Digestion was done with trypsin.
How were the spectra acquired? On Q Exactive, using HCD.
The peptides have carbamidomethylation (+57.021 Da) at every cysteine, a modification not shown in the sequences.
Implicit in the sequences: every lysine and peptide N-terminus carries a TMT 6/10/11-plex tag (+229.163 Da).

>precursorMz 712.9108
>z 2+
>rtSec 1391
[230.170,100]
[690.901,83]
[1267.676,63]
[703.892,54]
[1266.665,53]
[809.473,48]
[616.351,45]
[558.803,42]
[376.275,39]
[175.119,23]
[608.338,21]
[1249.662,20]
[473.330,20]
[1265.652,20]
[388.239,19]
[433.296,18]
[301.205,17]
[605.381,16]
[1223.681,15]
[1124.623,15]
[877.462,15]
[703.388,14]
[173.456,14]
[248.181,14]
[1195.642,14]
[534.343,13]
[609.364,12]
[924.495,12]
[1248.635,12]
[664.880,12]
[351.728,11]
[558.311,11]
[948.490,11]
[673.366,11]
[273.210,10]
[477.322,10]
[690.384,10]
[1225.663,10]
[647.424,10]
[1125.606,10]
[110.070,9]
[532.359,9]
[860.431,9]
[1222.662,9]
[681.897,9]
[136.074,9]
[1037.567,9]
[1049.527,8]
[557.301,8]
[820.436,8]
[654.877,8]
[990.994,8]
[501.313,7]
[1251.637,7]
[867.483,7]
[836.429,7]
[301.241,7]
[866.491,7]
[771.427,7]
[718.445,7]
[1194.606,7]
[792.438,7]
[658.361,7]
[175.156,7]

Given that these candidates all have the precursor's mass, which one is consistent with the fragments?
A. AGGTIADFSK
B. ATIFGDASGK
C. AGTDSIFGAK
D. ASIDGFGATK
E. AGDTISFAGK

D: ASIDGFGATK. How many b and y ions match? 4 for A, 5 for B, 4 for C, 15 for D and 5 for E.

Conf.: very high
Annotated peaks: whole tag 230.170, y6 809.473, b4 616.351, y1 376.275, a3 473.330, b2 388.239, b1 301.205, y4 605.381, y9 1124.623, b7 877.462, y7 924.495, b8 948.490, b5 673.366, a1 273.210, y2 477.322, y8 1037.567, b9 1049.527, b6 820.436, y6-17 792.438